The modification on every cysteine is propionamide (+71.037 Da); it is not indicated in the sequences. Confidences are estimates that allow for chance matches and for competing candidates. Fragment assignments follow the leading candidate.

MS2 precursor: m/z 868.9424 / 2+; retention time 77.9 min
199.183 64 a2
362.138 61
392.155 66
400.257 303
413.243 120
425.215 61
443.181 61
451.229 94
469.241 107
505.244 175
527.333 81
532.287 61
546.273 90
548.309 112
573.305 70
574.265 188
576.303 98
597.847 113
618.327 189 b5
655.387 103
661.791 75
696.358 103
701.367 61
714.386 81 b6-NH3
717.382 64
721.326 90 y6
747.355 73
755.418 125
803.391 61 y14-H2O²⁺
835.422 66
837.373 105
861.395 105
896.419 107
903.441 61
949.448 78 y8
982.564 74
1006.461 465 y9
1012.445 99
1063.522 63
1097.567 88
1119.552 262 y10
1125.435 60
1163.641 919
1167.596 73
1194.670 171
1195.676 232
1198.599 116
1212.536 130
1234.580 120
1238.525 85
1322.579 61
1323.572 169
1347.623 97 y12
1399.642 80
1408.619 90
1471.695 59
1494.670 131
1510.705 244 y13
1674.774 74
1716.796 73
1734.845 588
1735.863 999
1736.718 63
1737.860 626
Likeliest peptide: IIYNNLGIDEGAWMK, 0.90
PTMs: none; Theoretical neutral mass: 1735.8603 Da; Explained intensity: 17%; Cleavages seen: 6 of 14; Source protein: Ryanodine receptor 2 (RYR2, Q92736); Taxon: Homo sapiens; Order taken from the database: I8-D9, E10-K15

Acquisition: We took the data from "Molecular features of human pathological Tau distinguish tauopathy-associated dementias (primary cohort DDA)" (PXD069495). This sample is of Homo sapiens origin. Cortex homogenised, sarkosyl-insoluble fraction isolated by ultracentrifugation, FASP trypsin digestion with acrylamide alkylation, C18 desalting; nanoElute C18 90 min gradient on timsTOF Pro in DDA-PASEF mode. Sample conditions: material: cerebral cortex; clinical group: Alzheimer disease; extract: sarkosyl-insoluble fraction. The sample was digested using trypsin. Analysis was carried out on timsTOF Pro.